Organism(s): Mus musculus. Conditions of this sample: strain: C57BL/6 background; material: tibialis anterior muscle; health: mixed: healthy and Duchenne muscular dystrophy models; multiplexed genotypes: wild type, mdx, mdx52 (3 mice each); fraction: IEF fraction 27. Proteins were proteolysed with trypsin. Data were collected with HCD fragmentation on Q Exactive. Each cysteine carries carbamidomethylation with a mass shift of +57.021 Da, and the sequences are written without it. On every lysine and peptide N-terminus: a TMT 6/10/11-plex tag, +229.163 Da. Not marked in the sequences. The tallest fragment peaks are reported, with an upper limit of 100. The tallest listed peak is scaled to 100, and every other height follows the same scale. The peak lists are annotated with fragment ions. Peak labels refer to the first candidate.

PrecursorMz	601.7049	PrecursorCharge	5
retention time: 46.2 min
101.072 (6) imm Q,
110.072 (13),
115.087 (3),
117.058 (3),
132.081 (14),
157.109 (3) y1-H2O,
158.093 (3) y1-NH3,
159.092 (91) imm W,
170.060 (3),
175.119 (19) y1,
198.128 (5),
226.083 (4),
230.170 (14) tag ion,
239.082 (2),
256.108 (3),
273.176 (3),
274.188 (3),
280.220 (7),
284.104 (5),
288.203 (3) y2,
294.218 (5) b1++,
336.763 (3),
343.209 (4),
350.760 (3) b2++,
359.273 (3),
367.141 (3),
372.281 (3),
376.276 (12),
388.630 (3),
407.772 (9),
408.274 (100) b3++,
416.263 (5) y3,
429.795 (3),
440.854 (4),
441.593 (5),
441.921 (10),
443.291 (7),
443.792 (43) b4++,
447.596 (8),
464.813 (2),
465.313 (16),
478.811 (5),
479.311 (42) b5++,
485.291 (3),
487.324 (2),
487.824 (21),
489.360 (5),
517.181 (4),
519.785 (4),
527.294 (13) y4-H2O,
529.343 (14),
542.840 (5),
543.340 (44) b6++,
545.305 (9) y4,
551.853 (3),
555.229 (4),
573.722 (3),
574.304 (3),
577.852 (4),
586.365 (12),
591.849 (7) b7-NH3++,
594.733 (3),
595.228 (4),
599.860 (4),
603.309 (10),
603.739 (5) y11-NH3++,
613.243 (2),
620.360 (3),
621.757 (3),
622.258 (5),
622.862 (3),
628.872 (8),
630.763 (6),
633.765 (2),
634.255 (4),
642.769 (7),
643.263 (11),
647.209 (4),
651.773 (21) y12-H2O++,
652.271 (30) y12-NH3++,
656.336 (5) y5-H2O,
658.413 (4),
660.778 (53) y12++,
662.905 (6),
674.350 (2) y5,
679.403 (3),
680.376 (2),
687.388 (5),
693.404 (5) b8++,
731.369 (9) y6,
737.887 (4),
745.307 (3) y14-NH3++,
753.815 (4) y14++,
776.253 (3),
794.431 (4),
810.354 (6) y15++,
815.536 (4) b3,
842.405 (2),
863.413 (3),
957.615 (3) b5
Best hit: KIDAAQNWLADPNGGPEGEEQIR plus a potassium ion in place of a proton (+37.956 Da), site not determined
Certainty: fairly confident, 90%
Other candidates: -
Organism: Mus musculus